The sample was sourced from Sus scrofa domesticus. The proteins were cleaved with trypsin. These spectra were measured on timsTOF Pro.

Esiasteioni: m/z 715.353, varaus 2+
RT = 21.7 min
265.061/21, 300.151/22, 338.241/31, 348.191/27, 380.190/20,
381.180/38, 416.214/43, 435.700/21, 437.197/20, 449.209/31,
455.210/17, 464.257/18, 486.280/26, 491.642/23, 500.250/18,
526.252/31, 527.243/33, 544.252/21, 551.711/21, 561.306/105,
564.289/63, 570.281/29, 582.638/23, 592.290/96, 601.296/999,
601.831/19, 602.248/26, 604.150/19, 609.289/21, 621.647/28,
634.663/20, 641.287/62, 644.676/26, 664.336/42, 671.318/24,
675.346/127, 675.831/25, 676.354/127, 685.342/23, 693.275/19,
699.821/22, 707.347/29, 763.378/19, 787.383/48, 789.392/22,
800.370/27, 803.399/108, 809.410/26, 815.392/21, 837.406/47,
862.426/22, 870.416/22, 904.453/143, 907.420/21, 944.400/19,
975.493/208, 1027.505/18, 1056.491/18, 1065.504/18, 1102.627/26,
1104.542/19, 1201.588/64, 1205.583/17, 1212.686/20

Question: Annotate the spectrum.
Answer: 464.257 y4, 561.306 y5, 675.346 y6, 803.399 y7, 904.453 y8, 975.493 y9, 1104.542 y10, 1201.588 y11, 601.296 y11++, 455.210 b4, 526.252 b5, 1065.504 b10, 544.252 y10-NH3++, 592.290 y11-H2O++, 437.197 b4-H2O, 609.289 b6-H2O, 527.243 int(PEATQ), 641.287 int(PEATQN)

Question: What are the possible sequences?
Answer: {"EVPEATQNPVSMK": 0.99}

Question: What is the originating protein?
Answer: Myb-binding protein 1A (A0A8D0RJE3), residues 1372 to 1384 (other genes whose proteins hold it: 34).

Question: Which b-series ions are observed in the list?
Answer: b4, b5 and b10.

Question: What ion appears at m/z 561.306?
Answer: It is y5 at m/z 561.306: the last 5 residues (PVSMK), charge 1+.

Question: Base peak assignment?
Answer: m/z 601.296 corresponds to y11++, i.e. the last 11 residues (PEATQNPVSMK), charge 2+.